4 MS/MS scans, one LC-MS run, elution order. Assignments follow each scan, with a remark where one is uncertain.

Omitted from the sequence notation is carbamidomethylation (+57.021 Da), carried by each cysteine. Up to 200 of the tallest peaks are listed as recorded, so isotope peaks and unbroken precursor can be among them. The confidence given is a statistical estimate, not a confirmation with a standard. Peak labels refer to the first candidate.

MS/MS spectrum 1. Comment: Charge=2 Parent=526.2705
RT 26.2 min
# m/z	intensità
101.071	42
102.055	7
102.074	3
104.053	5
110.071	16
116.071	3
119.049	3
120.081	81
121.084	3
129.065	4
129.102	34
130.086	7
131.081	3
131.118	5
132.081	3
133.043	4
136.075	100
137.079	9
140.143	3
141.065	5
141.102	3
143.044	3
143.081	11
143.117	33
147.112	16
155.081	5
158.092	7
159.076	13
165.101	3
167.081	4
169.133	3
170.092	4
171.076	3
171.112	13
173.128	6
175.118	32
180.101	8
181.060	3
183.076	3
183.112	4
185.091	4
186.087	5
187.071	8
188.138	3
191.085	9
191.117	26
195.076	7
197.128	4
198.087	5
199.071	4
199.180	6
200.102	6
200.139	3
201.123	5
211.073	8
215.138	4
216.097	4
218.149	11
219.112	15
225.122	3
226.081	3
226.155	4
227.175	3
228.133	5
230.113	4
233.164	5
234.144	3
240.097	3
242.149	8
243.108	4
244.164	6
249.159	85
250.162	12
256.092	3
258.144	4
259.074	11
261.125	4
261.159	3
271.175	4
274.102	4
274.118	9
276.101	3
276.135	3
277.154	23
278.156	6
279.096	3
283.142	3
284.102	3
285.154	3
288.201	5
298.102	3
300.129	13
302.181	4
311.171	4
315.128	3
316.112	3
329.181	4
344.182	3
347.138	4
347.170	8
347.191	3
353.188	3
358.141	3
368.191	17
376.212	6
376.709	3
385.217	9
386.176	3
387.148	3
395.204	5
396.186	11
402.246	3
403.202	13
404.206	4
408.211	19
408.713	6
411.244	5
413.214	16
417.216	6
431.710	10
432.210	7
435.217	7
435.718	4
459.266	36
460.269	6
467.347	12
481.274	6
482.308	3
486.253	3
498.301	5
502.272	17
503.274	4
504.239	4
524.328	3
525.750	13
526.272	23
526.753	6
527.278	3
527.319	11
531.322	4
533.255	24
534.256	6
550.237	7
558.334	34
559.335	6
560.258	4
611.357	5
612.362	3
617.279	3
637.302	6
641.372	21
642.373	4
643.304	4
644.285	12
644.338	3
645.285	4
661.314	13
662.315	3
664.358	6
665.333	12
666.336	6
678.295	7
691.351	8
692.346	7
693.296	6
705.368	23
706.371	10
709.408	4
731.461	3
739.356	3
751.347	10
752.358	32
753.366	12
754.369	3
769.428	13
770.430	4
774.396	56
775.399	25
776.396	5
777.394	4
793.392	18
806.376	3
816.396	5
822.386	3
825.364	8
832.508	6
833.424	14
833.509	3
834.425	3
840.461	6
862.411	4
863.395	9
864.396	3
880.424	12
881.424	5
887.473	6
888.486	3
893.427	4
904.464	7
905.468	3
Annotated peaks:
175.12 → y(1)
288.20 → y(2)
402.25 → y(3)
459.27 → y(4)
558.33 → y(5)
705.37 → y(6)
353.19 → y(6)^2
833.42 → y(7)
417.22 → y(7)^2
904.46 → y(8)
219.11 → b(2)
347.17 → b(3)
158.09 → y(1)-NH3
271.18 → y(2)-NH3
385.22 → y(3)-NH3
641.37 → y(6)-CH4SO
769.43 → y(7)-CH4SO
816.40 → y(7)-NH3
840.46 → y(8)-CH4SO
191.12 → a(2)
526.27 → prec^2
285.15 → GNI internal
347.14 → AQM[Oxidation] internal
101.07 → immonium Q
104.05 → immonium M
120.08 → immonium F
102.07 → immonium Q iso1
121.08 → immonium F iso1
460.27 → y(4) iso1
559.34 → y(5) iso1
642.37 → y(6)-CH4SO iso1
706.37 → y(6) iso1
770.43 → y(7)-CH4SO iso1
834.43 → y(7) iso1
905.47 → y(8) iso1
Proposed sequence: FAQM[Oxidation]VGNIR (confident)
Modified residues: oxidation on M4
Molecular formula: C45H74N14O13S
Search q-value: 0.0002

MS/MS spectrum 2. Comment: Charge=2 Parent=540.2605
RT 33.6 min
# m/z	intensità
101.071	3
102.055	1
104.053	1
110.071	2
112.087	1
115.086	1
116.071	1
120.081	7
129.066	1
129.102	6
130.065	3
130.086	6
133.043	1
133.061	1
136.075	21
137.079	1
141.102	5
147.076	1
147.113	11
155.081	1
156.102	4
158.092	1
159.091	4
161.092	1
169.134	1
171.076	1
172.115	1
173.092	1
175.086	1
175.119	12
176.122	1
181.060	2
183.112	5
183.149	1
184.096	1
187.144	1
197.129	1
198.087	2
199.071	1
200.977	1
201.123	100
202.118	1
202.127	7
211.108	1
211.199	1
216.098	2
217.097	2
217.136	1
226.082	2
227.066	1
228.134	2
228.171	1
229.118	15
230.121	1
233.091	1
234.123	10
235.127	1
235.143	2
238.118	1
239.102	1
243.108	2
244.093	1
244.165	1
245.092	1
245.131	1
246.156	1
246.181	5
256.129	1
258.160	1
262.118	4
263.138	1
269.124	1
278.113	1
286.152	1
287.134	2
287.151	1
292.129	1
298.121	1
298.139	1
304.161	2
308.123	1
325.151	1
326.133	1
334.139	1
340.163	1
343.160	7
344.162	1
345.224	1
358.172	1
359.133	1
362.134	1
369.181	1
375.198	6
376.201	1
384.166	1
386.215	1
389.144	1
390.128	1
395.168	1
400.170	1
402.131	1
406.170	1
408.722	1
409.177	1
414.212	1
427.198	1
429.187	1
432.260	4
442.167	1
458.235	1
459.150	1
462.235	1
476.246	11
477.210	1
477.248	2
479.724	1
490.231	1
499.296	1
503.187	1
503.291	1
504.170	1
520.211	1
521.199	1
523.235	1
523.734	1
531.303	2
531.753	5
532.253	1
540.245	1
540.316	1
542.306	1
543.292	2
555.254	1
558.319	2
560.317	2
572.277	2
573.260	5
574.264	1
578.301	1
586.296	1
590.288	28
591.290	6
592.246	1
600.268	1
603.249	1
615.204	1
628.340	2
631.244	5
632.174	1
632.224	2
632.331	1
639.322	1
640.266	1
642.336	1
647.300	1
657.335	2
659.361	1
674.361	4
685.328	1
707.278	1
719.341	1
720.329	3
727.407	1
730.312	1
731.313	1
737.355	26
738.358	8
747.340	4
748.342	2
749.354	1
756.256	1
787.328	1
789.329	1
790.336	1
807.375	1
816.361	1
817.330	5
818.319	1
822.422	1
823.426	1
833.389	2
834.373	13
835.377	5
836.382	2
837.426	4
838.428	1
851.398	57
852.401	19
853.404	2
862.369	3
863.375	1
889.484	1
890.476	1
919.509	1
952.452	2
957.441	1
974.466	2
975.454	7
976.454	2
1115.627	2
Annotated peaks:
175.12 → y(1)
304.16 → y(2)
375.20 → y(3)
476.25 → y(4)
590.29 → y(5)
737.36 → y(6)
369.18 → y(6)^2
851.40 → y(7)
229.12 → b(2)
343.16 → b(3)
490.23 → b(4)
158.09 → y(1)-NH3
286.15 → y(2)-H2O
287.13 → y(2)-NH3
358.17 → y(3)-NH3
458.24 → y(4)-H2O
572.28 → y(5)-H2O
573.26 → y(5)-NH3
719.34 → y(6)-H2O
720.33 → y(6)-NH3
833.39 → y(7)-H2O
834.37 → y(7)-NH3
211.11 → b(2)-H2O
325.15 → b(3)-H2O
326.13 → b(3)-NH3
201.12 → a(2)
462.24 → a(4)
155.08 → TA-H2O internal
173.09 → TA internal
198.09 → NT-H2O internal
216.10 → NT internal
228.13 → IN internal
234.12 → NF-CO internal
262.12 → NF internal
477.21 → NFNT internal
102.06 → immonium E
112.09 → immonium R-NH3
120.08 → immonium F
176.12 → y(1) iso1
202.13 → a(2) iso1
230.12 → b(2) iso1
235.13 → NF-CO internal iso1
344.16 → b(3) iso1
376.20 → y(3) iso1
477.25 → y(4) iso1
574.26 → y(5)-NH3 iso1
591.29 → y(5) iso1
738.36 → y(6) iso1
835.38 → y(7)-NH3 iso1
836.38 → y(7)-NH3 iso2
852.40 → y(7) iso1
853.40 → y(7) iso2
Proposed sequence: DINFNTAER (confident)
Modified residues: none
Molecular formula: C45H70N14O17
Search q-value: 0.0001

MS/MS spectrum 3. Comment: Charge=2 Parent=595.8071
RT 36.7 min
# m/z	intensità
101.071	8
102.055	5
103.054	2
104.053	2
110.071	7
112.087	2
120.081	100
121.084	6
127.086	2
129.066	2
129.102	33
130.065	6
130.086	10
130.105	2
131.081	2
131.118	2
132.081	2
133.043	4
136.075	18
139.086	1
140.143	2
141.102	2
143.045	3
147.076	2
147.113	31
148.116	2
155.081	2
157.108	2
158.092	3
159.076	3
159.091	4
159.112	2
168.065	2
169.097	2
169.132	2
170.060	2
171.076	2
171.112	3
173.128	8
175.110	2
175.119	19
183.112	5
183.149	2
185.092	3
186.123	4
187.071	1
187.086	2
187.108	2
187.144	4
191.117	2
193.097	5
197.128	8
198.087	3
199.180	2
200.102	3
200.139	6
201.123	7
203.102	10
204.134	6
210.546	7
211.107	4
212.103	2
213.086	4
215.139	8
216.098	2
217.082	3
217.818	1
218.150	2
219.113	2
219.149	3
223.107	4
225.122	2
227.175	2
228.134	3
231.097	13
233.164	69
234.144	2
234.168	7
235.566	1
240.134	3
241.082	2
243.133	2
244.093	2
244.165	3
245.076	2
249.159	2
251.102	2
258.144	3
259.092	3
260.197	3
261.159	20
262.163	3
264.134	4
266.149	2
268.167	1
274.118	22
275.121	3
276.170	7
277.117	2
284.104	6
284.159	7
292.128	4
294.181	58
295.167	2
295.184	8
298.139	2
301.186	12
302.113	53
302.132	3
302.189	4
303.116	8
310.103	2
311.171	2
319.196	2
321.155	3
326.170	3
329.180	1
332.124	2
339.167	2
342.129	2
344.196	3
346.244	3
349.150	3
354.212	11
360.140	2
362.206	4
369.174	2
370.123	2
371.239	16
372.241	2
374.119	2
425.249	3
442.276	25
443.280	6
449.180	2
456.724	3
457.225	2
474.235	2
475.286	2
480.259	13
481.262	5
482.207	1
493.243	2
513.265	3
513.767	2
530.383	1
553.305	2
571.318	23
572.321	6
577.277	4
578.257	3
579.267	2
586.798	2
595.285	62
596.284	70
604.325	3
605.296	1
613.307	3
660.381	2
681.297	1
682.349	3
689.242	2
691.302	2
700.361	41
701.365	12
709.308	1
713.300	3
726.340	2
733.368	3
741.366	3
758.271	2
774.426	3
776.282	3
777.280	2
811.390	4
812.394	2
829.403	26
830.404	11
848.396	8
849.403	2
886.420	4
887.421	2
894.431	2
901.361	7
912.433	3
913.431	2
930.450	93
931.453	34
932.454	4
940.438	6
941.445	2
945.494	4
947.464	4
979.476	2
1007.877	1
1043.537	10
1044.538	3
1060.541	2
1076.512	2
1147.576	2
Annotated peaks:
175.12 → y(1)
371.24 → y(3)
442.28 → y(4)
571.32 → y(5)
700.36 → y(6)
829.40 → y(7)
930.45 → y(8)
1043.54 → y(9)
261.16 → b(2)
362.21 → b(3)
157.11 → y(1)-H2O
158.09 → y(1)-NH3
354.21 → y(3)-NH3
425.25 → y(4)-NH3
553.31 → y(5)-H2O
682.35 → y(6)-H2O
811.39 → y(7)-H2O
912.43 → y(8)-H2O
456.72 → y(8)-H2O^2
513.27 → y(9)-H2O^2
344.20 → b(3)-H2O
233.16 → a(2)
586.80 → prec-H2O^2
141.10 → AP-CO internal
169.10 → AP internal
169.13 → PV-CO internal
187.14 → LT-CO internal
197.13 → PV internal
203.10 → TE-CO internal
213.09 → TE-H2O internal
215.14 → LT internal
231.10 → TE internal
241.08 → EE-H2O internal
259.09 → EE internal
268.17 → APV internal
298.14 → EAP internal
342.13 → TEE-H2O internal
360.14 → TEE internal
102.06 → immonium E
112.09 → immonium R-NH3
120.08 → immonium F
121.08 → immonium F iso1
234.17 → a(2) iso1
262.16 → b(2) iso1
372.24 → y(3) iso1
443.28 → y(4) iso1
457.23 → y(8)-H2O^2 iso1
513.77 → y(9)-H2O^2 iso1
572.32 → y(5) iso1
701.37 → y(6) iso1
812.39 → y(7)-H2O iso1
830.40 → y(7) iso1
913.43 → y(8)-H2O iso1
931.45 → y(8) iso1
932.45 → y(8) iso2
1044.54 → y(9) iso1
Proposed sequence: FLTEEEAPVR (confident)
Modified residues: none
Molecular formula: C53H83N13O18
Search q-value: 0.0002

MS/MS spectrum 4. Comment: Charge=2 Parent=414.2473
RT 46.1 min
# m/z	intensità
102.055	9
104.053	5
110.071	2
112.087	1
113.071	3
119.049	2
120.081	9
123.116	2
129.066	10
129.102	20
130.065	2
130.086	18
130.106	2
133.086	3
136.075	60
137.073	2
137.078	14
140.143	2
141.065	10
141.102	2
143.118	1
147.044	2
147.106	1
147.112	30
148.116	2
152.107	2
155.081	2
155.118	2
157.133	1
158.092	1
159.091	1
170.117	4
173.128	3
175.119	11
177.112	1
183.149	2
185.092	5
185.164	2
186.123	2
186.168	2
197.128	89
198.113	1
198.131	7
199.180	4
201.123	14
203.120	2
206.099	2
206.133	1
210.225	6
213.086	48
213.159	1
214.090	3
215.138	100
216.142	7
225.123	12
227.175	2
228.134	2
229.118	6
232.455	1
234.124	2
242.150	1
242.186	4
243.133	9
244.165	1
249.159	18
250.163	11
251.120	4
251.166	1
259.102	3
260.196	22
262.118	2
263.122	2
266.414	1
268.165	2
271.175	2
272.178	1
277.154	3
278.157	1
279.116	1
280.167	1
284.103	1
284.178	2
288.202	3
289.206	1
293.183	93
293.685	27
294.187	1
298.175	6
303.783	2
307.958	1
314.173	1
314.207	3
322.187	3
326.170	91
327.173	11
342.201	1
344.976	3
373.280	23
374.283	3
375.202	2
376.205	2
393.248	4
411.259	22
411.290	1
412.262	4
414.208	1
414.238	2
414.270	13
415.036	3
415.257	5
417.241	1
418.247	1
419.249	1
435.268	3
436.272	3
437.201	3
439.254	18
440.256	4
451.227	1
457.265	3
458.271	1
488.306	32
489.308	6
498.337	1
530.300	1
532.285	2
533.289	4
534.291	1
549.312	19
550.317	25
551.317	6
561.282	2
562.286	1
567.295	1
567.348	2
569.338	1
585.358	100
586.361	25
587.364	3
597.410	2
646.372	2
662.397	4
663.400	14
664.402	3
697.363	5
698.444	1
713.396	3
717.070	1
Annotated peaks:
147.11 → y(1)
260.20 → y(2)
373.28 → y(3)
488.31 → y(4)
585.36 → y(5)
293.18 → y(5)^2
698.44 → y(6)
243.13 → b(2)
129.10 → y(1)-H2O
130.09 → y(1)-NH3
242.19 → y(2)-H2O
567.35 → y(5)-H2O
284.18 → y(5)-H2O^2
225.12 → b(2)-H2O
437.20 → b(4)-H2O
102.06 → a(1)
215.14 → a(2)
185.09 → PD-CO internal
199.18 → LI-CO internal
201.12 → DL-CO internal
213.09 → PD internal
227.18 → LI internal
229.12 → DL internal
326.17 → LPD internal
342.20 → DLI internal
439.25 → LPDL internal
130.11 → y(1)-H2O iso1
148.12 → y(1) iso1
214.09 → PD internal iso1
216.14 → a(2) iso1
293.69 → y(5)^2 iso1
294.19 → y(5)^2 iso2
327.17 → LPD internal iso1
374.28 → y(3) iso1
440.26 → LPDL internal iso1
489.31 → y(4) iso1
586.36 → y(5) iso1
587.36 → y(5) iso2
Proposed sequence: ELPDLIK (likely); or ELPDILK (unlikely)
Leucine and isoleucine cannot be told apart here.

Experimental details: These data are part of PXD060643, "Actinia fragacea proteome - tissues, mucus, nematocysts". In terms of species, the sample is from Actinia fragacea. Proteome survey of the sea anemone Actinia fragacea, comparing the venomous nematocyst extract with four tissues (acrorhagi, tentacles, mesenteric filaments, column) and mucus secretion. Nematocysts were isolated from pooled tentacles of specimen batches, and tissues and mucus were dissected from three specimens, to catalogue toxins, antimicrobial peptides and other bioactive proteins. Conditions of this sample: material: nematocysts; extract: SDT buffer protein extract, trypsin digest. The digesting enzyme was trypsin. Data were collected on Q Exactive HF.